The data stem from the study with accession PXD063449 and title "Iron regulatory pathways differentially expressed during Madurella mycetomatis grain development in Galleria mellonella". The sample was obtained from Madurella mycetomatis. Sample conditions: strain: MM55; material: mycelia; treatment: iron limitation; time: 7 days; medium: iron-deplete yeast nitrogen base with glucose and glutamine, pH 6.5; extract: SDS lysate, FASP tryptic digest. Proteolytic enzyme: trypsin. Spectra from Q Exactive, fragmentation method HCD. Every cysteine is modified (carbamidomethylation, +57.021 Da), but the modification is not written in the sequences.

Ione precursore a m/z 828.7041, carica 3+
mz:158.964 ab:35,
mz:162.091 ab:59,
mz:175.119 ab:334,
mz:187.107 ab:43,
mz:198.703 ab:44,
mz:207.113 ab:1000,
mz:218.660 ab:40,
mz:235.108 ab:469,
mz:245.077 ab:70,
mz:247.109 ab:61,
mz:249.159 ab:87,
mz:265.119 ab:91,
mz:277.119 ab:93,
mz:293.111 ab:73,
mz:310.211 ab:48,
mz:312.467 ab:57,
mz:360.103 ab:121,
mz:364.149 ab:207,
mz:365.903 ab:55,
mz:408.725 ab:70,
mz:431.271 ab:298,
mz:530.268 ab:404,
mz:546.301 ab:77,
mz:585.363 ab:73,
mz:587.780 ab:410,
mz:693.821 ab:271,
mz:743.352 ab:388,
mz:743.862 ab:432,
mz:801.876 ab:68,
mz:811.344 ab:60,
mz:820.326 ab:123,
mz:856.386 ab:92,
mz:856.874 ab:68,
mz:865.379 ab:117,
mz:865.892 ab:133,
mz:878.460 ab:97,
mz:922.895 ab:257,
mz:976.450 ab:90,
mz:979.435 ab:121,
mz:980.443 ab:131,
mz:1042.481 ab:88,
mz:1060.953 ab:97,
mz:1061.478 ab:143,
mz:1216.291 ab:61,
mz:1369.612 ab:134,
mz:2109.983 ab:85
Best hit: SFEYLDEDVPDDNENRDQKR
Assignment confidence: 99%
Mods: none | Chemical formula: C103H154N30O42 | Calculated mass: 2483.0837 Da | Precursor mass error: +2.7 ppm | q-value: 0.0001 | Source protein: Zuotin (MMYC01_206854, A0A175VZQ4) | Location: 238-257 | Neutral mass: 2483.090 Da
Interpreted peaks: 175.119 -> y_1+ | 207.113 -> a_2+ | 235.108 -> b_2+ | 245.077 -> internal DE | 265.119 -> internal EY-CO | 277.119 -> internal FE | 293.111 -> internal EY | 360.103 -> internal DED | 364.149 -> b_3+ | 408.725 -> y_6++ | 431.271 -> y_3+ | 530.268 -> y_8++ | 546.301 -> y_4+ | 587.780 -> y_9++ | 693.821 -> y_11++ | 743.352 -> y_12++ | 856.386 -> y_14-H2O++ | 856.874 -> y_14-NH3++ | 865.379 -> y_14++ | 922.895 -> y_15++ | 979.435 -> y_16++ | 1369.612 -> y_11-NH3+